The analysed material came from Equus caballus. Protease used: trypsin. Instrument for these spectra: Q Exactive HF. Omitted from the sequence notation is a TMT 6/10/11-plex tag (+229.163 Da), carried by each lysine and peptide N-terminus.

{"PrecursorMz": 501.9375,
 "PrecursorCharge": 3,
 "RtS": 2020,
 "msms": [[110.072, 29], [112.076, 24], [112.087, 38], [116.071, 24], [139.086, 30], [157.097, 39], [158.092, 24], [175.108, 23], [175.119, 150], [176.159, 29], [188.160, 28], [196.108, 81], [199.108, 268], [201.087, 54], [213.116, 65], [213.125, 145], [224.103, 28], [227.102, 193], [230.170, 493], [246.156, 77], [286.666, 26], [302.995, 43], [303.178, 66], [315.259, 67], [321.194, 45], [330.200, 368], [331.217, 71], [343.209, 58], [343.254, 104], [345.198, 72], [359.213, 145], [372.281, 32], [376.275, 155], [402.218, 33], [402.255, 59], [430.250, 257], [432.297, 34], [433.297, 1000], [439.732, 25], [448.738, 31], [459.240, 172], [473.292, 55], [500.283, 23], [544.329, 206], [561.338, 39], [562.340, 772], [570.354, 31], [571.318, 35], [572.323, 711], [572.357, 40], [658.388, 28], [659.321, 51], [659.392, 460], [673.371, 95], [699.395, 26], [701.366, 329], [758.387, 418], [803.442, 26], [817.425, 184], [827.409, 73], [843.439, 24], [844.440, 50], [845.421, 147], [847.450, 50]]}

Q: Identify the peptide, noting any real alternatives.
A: EAAAEGSPEGK [99%]

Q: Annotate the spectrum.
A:
y1	376.275
y2	433.297
y3	562.340
y4	659.392
y4++	330.200
y6	803.442
b1	359.213
b2	430.250
b4	572.323
b5	701.366
b6	758.387
b7	845.421
y3-H2O	544.329
y4-H2O++	321.194
b7-H2O	827.409
a1	331.217
a2	402.255
a3	473.292
a5	673.371
a7	817.425
internal-PE-CO	199.108
internal-AE	201.087
internal-PE	227.102
tag ion	230.170

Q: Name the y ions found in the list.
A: y1, y2, y3, y4 and y6.

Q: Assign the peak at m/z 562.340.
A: The ion y3 gives the peak at m/z 562.340; it corresponds to the last 3 residues (EGK), charge 1+.

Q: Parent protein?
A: Junctional sarcoplasmic reticulum protein 1 (JSRP1, A0A3Q2L7Y3), residues 56 to 66.